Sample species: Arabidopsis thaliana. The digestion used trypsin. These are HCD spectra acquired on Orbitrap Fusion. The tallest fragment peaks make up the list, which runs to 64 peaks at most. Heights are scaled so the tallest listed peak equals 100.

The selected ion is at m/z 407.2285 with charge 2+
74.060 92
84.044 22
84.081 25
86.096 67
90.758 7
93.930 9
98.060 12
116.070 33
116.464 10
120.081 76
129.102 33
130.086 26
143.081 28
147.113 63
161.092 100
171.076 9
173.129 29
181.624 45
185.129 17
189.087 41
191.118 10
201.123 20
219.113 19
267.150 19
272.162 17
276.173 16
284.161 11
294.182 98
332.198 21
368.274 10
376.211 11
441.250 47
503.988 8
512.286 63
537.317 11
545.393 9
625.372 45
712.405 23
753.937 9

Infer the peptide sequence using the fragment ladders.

The precursor is at m/z 407.2285, its charge is 2+, and its neutral mass is 812.442 Da.

y ions in order from the C-terminus, measured from water plus a proton (19.018):
y1 147.113: +128.095 = K
y2 294.182: +147.069 = F
y3 441.250: +147.068 = F
y4 512.286: +71.036 = A
y5 625.372: +113.086 = L/I
y6 712.405: +87.033 = S
Beyond the last y ion, up to the whole peptide (MH+): 101.04 = T

Matched peptide: TSLAFFK. Calculated mass: 812.443 Da. The steps do not tell L from I, so the letters chosen there are not shown by the ladders.

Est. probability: 0.99
Identified fragments: 74.060: a1 | 84.081: Imm-K-NH3 | 86.096: Imm-L/I | 120.081: Imm-F | 129.102: y1-H2O | 130.086: y1-NH3 | 147.113: y1 | 161.092: a2 | 171.076: b2-H2O | 173.129: internal SL-CO | 185.129: internal LA | 189.087: b2 | 191.118: internal AF-CO | 201.123: internal SL | 219.113: internal AF | 272.162: internal SLA | 276.173: y2-H2O | 284.161: b3-H2O | 294.182: y2 | 332.198: internal LAF | 441.250: y3 | 512.286: y4 | 625.372: y5 | 712.405: y6